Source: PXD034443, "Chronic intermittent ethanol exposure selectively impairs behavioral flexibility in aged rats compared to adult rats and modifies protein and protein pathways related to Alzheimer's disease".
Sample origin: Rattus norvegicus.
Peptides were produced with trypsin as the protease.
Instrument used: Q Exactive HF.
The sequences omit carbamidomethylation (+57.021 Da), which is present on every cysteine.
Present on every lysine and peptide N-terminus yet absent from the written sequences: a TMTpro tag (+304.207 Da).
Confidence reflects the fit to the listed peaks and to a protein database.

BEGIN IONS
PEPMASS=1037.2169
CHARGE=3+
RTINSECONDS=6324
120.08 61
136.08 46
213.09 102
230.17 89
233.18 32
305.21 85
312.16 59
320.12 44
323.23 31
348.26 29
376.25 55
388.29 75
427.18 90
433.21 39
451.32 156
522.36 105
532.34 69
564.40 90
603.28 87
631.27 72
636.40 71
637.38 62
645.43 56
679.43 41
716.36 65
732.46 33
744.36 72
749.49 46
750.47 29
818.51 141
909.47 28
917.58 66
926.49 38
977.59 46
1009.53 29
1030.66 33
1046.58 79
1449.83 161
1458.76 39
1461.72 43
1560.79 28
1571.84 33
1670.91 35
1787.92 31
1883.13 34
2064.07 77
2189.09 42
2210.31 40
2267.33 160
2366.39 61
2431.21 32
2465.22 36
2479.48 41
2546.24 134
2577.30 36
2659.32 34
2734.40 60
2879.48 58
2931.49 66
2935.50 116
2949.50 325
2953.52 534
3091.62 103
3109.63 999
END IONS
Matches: {"AGVLSQADYLNLVQCETLEDLK with a sodium ion in place of a proton (+21.982 Da) (unlocalised)": "highly likely, 90%"}
Organism: Rattus norvegicus
Observed mass: 3108.629 Da
Fragment assignments: 136.08 is Y immonium | 305.21 is intact tag | 348.26 is a(1)+ | 376.25 is b(1)+ | 451.32 is y(1)+ | 532.34 is b(3)+ | 564.40 is y(2)+ | 645.43 is b(4)+ | 679.43 is y(3)+ | 732.46 is b(5)+ | 1046.58 is b(8)+ | 1461.72 is y(9)+ | 1560.79 is y(10)+ | 1787.92 is y(12)+ | 2064.07 is y(14)+ | 2189.09 is b(17)+ | 2431.21 is b(19)+ | 2465.22 is y(18)+ | 2546.24 is b(20)+ | 2659.32 is b(21)+ | 2734.40 is y(21)+ | 3109.63 is parent+